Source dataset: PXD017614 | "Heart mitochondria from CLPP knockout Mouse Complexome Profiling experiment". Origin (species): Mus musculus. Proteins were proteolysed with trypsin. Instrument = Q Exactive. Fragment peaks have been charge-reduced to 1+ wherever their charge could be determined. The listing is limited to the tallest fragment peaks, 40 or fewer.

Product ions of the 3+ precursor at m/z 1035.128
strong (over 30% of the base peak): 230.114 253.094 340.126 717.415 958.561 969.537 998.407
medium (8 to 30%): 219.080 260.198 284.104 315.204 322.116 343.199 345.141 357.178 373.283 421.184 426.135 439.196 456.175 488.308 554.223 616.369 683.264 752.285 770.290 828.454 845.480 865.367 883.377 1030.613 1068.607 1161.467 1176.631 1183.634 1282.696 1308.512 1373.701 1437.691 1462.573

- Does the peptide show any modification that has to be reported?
  Yes, oxidation on M11 and oxidation on M16.

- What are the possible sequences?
  DHSVDESLDYM[Oxidation]ATWNM[Oxidation]SMLQTQDIIK
Probability correct: 98%

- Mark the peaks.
  998.407 → b9
253.094 → b2
717.415 → y6
958.561 → y8
340.126 → b3
230.114 → int. QT
683.264 → b6
554.223 → b5
845.480 → y7
322.116 → b3-H2O
752.285 → b7-H2O
488.308 → y4
421.184 → b4-H2O
1308.512 → b11
1161.467 → b10
260.198 → y2
770.290 → b7
865.367 → b8-H2O
883.377 → b8
616.369 → y5
345.141 → int. TQD
343.199 → int. LQT
439.196 → b4
219.080 → int. M[Oxidation]A
828.454 → y7-NH3
373.283 → y3
357.178 → int. QDI
1437.691 → y12
426.135 → int. DYM[Oxidation]
1462.573 → b13-H2O
1176.631 → y10